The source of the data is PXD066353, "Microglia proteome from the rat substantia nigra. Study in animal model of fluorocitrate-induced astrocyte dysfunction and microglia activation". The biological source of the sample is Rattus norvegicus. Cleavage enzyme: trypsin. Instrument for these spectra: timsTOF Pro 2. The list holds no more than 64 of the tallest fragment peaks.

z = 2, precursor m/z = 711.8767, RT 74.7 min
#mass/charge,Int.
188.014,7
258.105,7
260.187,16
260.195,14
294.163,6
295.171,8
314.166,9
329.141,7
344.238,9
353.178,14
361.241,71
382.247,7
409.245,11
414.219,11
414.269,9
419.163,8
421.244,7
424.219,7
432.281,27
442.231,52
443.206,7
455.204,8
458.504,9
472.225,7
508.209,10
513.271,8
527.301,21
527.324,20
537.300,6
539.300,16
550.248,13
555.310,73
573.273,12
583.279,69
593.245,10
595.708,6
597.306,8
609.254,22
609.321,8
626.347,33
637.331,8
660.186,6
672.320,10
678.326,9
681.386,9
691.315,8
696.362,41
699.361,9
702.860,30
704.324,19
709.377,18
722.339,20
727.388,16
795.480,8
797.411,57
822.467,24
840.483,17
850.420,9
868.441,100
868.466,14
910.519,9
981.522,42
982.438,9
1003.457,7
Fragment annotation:
260.195: y2
361.241: y3
432.281: y4
583.279: y5
696.362: y6
797.411: y7
868.441: y8
981.522: y9
314.166: b3
442.231: b4
555.310: b5
626.347: b6
727.388: b7
840.483: b8
414.269: y4-H2O
850.420: y8-H2O
424.219: b4-H2O
537.300: b5-H2O
609.321: b6-NH3
709.377: b7-H2O
822.467: b8-H2O
702.860: p-H2O²⁺
258.105: int(EQ)
Hits:
- LAEQIATLC(+47.98)ATLK - strong
Mods: trioxidation on C9
Calculated monoisotopic mass: 1421.7436 Da
Bonds covered: 9 of 12
Observed mass: 1421.739 Da